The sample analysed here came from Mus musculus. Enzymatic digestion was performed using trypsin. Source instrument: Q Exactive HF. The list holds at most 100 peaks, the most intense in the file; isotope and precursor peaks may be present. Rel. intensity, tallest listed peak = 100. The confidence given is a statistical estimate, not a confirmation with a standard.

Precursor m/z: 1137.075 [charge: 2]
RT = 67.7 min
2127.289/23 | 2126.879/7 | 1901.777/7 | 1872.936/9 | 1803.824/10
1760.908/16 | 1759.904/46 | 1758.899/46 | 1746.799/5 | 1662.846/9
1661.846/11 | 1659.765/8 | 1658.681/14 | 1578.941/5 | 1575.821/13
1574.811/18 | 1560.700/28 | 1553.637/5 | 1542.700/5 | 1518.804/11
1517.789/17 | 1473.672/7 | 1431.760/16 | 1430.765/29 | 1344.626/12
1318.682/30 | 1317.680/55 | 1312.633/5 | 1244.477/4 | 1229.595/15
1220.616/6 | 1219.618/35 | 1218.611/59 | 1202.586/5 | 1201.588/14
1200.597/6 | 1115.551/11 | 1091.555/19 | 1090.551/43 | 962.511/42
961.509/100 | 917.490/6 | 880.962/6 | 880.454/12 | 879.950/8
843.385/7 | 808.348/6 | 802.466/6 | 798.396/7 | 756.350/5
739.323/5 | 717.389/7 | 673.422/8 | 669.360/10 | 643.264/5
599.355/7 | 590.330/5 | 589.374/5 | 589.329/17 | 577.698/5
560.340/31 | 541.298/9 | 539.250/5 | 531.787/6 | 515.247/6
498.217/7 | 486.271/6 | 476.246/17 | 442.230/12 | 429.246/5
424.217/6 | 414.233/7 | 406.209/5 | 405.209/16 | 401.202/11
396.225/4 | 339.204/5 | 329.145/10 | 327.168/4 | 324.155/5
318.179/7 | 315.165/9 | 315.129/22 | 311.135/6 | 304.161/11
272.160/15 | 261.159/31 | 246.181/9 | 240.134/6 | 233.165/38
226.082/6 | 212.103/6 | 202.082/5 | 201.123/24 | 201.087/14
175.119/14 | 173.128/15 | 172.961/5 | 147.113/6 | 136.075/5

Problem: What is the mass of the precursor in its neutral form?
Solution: First m/z − 1.00728, then × 2: 2272.135 Da.

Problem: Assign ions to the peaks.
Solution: y1 (175.119), y2 (304.161), y3 (405.209), y4 (476.246), y5 (589.329), y6 (717.389), y8 (961.509), y9 (1090.551), y10 (1218.611), y11 (1317.680), y12 (1430.765), y13 (1517.789), y14 (1574.811), y15 (1661.846), y16 (1758.899), y16²⁺ (879.950), y17 (1872.936), b2 (201.123), b3 (272.160), b4 (401.202), b5 (515.247), b8 (756.350), b9 (843.385), b13 (1312.633), y10-H2O (1200.597), y10-NH3 (1201.588), b5-NH3 (498.217), b8-NH3 (739.323), a2 (173.128), internal AE (201.087), internal NP (212.103), internal AEN (315.129), internal PSGS (329.145), internal QLAT (414.233), internal PSGSL (442.230), internal PFQL (486.271), internal PSGSLV (541.298), y3 iso1 (406.209), y5 iso1 (590.330), y16²⁺ iso1 (880.454), y16²⁺ iso2 (880.962), y8 iso1 (962.511), y9 iso1 (1091.555), y10-NH3 iso1 (1202.586), y10 iso1 (1219.618), y10 iso2 (1220.616), y11 iso1 (1318.682), y12 iso1 (1431.760), y13 iso1 (1518.804), y14 iso1 (1575.821), y15 iso1 (1662.846), y16 iso1 (1759.904), y16 iso2 (1760.908)

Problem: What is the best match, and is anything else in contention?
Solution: SLAENPSGSLVQEPFQLATER, 0.99

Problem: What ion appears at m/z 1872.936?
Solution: Ion: y17. m/z: 1872.936. Corresponds to the last 17 residues (NPSGSLVQEPFQLATER), charge 1+.

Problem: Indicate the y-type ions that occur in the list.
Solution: y1, y2, y3, y4, y5, y6, y8, y9, y10, y11, y12, y13, y14, y15, y16 and y17.

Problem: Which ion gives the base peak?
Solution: m/z: 961.509 | Ion: y8 | Description: the last 8 residues (PFQLATER), charge 1+